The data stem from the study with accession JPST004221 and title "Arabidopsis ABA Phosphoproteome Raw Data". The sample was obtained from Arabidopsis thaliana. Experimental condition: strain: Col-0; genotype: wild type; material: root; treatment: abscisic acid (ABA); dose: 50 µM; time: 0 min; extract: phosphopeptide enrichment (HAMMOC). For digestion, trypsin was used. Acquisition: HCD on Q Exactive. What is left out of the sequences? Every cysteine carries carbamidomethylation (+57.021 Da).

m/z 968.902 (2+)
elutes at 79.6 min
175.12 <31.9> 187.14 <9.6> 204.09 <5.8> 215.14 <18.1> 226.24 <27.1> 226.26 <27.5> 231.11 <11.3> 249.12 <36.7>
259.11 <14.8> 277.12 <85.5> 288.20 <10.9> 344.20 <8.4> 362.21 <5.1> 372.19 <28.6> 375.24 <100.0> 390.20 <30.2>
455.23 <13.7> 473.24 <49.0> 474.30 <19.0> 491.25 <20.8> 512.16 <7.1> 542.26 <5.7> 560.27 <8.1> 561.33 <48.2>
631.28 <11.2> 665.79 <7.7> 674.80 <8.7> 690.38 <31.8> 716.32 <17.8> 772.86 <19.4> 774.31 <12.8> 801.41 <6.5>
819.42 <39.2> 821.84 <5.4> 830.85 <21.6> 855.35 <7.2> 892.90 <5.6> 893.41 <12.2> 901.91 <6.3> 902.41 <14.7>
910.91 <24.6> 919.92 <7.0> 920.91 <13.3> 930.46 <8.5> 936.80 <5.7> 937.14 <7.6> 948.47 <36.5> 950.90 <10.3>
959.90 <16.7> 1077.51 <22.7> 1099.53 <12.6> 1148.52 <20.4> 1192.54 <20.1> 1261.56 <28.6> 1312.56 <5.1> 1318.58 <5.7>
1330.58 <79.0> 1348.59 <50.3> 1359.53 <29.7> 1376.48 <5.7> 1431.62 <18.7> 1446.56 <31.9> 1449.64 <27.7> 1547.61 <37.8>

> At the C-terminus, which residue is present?
R = arginine.

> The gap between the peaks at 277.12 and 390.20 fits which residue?
Between the peaks lies a gap of 113.08, matching leucine or isoleucine (L/I), for which the residue mass is 113.08.

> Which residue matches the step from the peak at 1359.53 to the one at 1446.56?
Subtraction gives 87.03, which matches the residue mass of serine (S) (87.03).

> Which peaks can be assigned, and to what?
y(1) (175.12); y(2) (288.20); y(3) (375.24); y(4) (474.30); y(5) (561.33); y(6) (690.38); y(7) (819.42); y(8) (948.47); y(9) (1077.51); y(10) (1192.54); y(11) (1359.53); y(12) (1446.56); y(13) (1547.61); y(13)^2 (774.31); y(14)^2 (830.85); b(2) (277.12); b(3) (390.20); b(4) (491.25); b(11) (1376.48); y(7)-H2O (801.41); y(8)-H2O (930.46); y(11)-H3PO4 (1261.56); y(11)-H3PO4^2 (631.28); y(12)-H3PO4 (1348.59); y(12)-H3PO4^2 (674.80); y(13)-H3PO4 (1449.64); y(14)-H2O^2 (821.84); b(2)-H2O (259.11); b(3)-H2O (372.19); b(4)-H2O (473.24); b(5)-H2O (560.27); a(2) (249.12); a(3) (362.21); prec-H3PO4^2 (919.92); prec-H2O^2 (959.90); internal LT-CO (187.14); internal LT (215.14)

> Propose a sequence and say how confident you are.
EFLTSS[+79.9663]DEEEESVSIR - very likely, 90%

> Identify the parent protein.
tRNA (carboxymethyluridine(34)-5-O)-methyltransferase (TRM9, Q94A09), residues 40 to 55; the same sequence is also encoded elsewhere (other genes: 2).